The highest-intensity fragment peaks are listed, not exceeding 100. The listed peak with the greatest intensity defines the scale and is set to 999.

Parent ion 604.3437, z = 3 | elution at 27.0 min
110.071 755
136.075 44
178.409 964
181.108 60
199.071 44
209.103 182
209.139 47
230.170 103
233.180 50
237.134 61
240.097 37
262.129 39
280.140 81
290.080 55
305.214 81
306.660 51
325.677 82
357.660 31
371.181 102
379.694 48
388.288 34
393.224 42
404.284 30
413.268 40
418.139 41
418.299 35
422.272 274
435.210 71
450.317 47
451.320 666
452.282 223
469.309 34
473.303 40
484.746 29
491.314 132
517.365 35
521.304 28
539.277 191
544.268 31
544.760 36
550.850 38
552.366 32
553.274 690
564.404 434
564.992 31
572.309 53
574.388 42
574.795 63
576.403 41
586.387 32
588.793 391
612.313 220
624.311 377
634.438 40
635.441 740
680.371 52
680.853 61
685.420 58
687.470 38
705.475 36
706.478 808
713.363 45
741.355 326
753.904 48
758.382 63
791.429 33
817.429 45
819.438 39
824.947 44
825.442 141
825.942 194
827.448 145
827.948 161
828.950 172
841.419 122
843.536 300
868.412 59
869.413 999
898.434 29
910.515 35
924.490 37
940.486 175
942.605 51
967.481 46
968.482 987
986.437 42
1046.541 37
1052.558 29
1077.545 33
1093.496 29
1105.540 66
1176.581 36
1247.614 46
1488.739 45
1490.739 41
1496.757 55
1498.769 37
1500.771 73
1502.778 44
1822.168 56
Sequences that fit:
1. [TMTpro]-FC[Carbamidomethyl]EQVHAAIK[TMTpro] (firm, 99%)
Modified residues: a TMTpro tag on the N-terminus, carbamidomethylation on C2 and a TMTpro tag on K10
Molecular formula: C69[13C]14H133N17[15N]4O21S
Calculated mass: 1810.0057 Da
Precursor mass error: +2.0 ppm
Matched intensity: 67%
Bond coverage: 9 of 9
Protein: Cyclin-D1-binding protein 1 (CCNDBP1, O95273)
Observed mass: 1810.009 Da
Order taken from the database: none
Assigned peaks:
* 451.32 = y1 +K[TMTpro]
* 564.40 = y2 +I
* 635.44 = y3 +A
* 706.48 = y4 +A
* 843.54 = y5 +H
* 422.27 = y5(2+)
* 942.61 = y6 +V
* 680.37 = y9(2+) +C[Carbamidomethyl]EQ
* 452.28 = b1 +[TMTpro]-F
* 612.31 = b2 +C[Carbamidomethyl]
* 741.36 = b3 +E
* 869.41 = b4 +Q
* 968.48 = b5 +V
* 1105.54 = b6 +H
* 553.27 = b6(2+)
* 1176.58 = b7 +A
* 588.79 = b7(2+)
* 1247.61 = b8 +A
* 624.31 = b8(2+)
* 680.85 = b9(2+) +I
* 544.27 = b6-H2O(2+)
* 544.76 = b6-NH3(2+)
* 713.36 = a3
* 841.42 = a4
* 940.49 = a5
* 1077.55 = a6
* 181.11 = internal-HA-CO
* 209.10 = internal-HA
* 209.14 = internal-VH-CO
* 237.13 = internal-VH
* 280.14 = internal-HAA
* 290.08 = internal-C[Carbamidomethyl]E
* 393.22 = internal-HAAI
* 418.14 = internal-C[Carbamidomethyl]EQ
* 110.07 = Imm-H
* 305.21 = intact tag

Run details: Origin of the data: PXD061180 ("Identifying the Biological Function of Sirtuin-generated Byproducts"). The sample under study is from Homo sapiens. Recorded for this sample: strain: HCT116; material: cell lysate; extract: soluble fraction after 48-58 °C heat gradient; multiplexed treatments: water control, O-acetyl-ADP-ribose, ADP-ribose, nicotinamide, NAD, AMP (1 mM each). Digestion enzyme: trypsin. The mass spectrometer used was Orbitrap Fusion Lumos, with HCD as the fragmentation method.